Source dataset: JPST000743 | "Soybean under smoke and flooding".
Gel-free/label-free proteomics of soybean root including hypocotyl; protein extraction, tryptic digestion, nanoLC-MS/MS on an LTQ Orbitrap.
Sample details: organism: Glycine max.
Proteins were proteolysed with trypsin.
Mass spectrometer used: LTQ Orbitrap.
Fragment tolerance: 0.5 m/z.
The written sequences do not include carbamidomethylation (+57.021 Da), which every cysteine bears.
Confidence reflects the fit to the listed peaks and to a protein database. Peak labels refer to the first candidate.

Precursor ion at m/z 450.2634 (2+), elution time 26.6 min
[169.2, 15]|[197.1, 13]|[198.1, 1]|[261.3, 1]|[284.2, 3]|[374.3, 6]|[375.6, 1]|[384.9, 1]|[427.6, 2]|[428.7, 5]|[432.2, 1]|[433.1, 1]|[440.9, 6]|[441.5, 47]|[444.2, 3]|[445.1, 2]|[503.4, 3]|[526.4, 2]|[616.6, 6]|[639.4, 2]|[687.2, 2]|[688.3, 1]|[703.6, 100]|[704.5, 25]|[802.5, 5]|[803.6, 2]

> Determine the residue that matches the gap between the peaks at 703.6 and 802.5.
For a gap of 98.9, the match is valine (V), with residue mass 99.1.

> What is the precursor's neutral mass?
898.512 Da; that is (m/z − 1.00728) times 2.

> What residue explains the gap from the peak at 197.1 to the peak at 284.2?
The spacing comes out at 87.1. That corresponds to serine (S), residue mass 87.0.

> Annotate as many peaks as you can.
169.2 a2, 197.1 b2, 261.3 y3, 284.2 b3, 374.3 y4, 441.5 precursor-H2O²⁺, 503.4 y5, 526.4 b5, 616.6 y6, 639.4 b6, 703.6 y7, 704.5 y7 M+1, 802.5 y8, 803.6 y8 M+1

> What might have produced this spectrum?
PVSLELGGK
Confidence: strong

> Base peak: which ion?
The ion at m/z 703.6 is y7, corresponding to the last 7 residues (SLELGGK), charge 1+.